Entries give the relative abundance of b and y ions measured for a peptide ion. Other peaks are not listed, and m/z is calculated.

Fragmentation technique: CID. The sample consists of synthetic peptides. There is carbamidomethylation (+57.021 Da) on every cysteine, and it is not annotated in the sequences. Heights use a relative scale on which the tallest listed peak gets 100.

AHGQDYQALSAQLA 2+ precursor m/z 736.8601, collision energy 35
331.198 <2.0> = y3
400.670 <7.0> = b7++
402.235 <3.0> = y4
489.267 <10.0> = y5
492.730 <1.0> = b9++
509.210 <2.0> = b5
536.246 <2.0> = b10++
571.765 <5.0> = b11++
602.351 <12.0> = y6
635.794 <28.0> = b12++
672.274 <7.0> = b6
673.388 <9.0> = y7
692.336 <100.0> = b13++
701.341 <5.0> = y13++
800.332 <8.0> = b7
801.446 <6.0> = y8
871.369 <7.0> = b8
984.453 <39.0> = b9
1071.485 <11.0> = b10
1142.522 <9.0> = b11
1270.581 <6.0> = b12

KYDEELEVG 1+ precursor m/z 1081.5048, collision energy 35
407.193 <2.0> = b3
536.235 <2.0> = b4
665.278 <6.0> = b5
778.362 <16.0> = b6
907.404 <40.0> = b7
1006.473 <100.0> = b8

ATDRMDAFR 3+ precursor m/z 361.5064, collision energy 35
173.092 <12.0> = b2
175.119 <2.0> = y1
197.116 <1.0> = y3++
288.119 <2.0> = b3
322.187 <4.0> = y2
345.647 <6.0> = b6++
381.166 <2.0> = b7++
393.224 <6.0> = y3
398.200 <5.0> = y6++
455.714 <100.0> = y7++
506.237 <22.0> = y8++
508.251 <4.0> = y4

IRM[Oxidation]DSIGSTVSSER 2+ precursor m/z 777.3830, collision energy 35
468.243 <57.1> = y9++
532.255 <42.8> = b4
720.841 <14.3> = y13++
822.395 <14.3> = y8
1022.511 <100.0> = y10

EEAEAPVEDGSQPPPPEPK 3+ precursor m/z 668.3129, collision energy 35
244.166 <10.0> = y2
259.092 <2.0> = b2
284.160 <3.0> = y5++
330.130 <2.0> = b3
332.687 <5.0> = y6++
381.213 <78.0> = y7++
445.243 <3.0> = y8++
459.172 <6.0> = b4
470.261 <4.0> = y4
488.759 <5.0> = y9++
517.269 <7.0> = y10++
530.209 <33.0> = b5
567.314 <11.0> = y5
574.783 <10.0> = y11++
627.262 <4.0> = b6
639.304 <6.0> = y12++
688.838 <2.0> = y13++
726.330 <9.0> = b7
737.365 <53.0> = y14++
761.419 <100.0> = y7
772.883 <11.0> = y15++
837.404 <6.0> = y16++
855.373 <10.0> = b8
872.923 <6.0> = y17++
889.478 <3.0> = y8
937.444 <1.0> = y18++
970.400 <4.0> = b9
976.510 <5.0> = y9
1027.422 <4.0> = b10
1114.453 <3.0> = b11
1242.512 <21.0> = b12

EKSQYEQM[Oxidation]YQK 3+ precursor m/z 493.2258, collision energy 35
147.113 <20.0> = y1
258.145 <5.7> = b2
275.171 <8.6> = y2
293.139 <17.1> = y4++
357.168 <42.8> = y5++
383.174 <5.7> = b6++
421.689 <42.8> = y6++
438.235 <77.1> = y3
503.221 <37.1> = y7++
567.250 <8.6> = y8++
585.270 <57.1> = y4
602.253 <17.1> = b9++
610.766 <45.7> = y9++
636.299 <2.9> = b5
666.282 <22.9> = b10++
713.329 <100.0> = y5
765.341 <2.9> = b6
842.371 <14.3> = y6

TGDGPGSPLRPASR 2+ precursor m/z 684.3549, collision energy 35
430.241 <4.0> = y4
519.296 <2.0> = y10++
547.807 <100.0> = y11++
605.320 <2.0> = y12++
669.284 <2.0> = b8
938.469 <3.0> = b10
1193.591 <1.0> = b13

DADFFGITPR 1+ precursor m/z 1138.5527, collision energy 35
653.257 <2.0> = b6
690.393 <2.0> = y6
766.341 <2.0> = b7
837.462 <100.0> = y7
867.388 <1.0> = b8
952.489 <4.0> = y8
1023.526 <54.0> = y9

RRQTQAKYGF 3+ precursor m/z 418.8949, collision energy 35
157.108 <4.1> = b2++
166.086 <32.6> = y1
221.138 <10.2> = b3++
223.108 <24.5> = y2
271.662 <4.1> = b4++
313.210 <6.1> = b2
335.691 <26.5> = b5++
357.184 <6.1> = y6++
371.209 <10.2> = b6++
386.171 <8.2> = y3
407.708 <14.3> = y7++
435.257 <100.0> = b7++
514.266 <6.1> = y4
516.789 <38.8> = b8++
545.299 <89.8> = b9++
549.788 <4.1> = y9++
585.303 <14.3> = y5

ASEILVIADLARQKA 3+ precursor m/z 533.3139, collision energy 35
159.076 <2.0> = b2
288.119 <4.0> = b3
401.203 <6.0> = b4
436.751 <7.0> = y8++
493.293 <10.0> = y9++
502.310 <4.0> = y4
514.287 <6.0> = b5
542.827 <23.0> = y10++
599.369 <38.0> = y11++
613.356 <2.0> = b6
655.911 <39.0> = y12++
686.431 <1.0> = y6
720.433 <100.0> = y13++
726.440 <2.0> = b7
754.943 <7.0> = b14++
763.949 <20.0> = y14++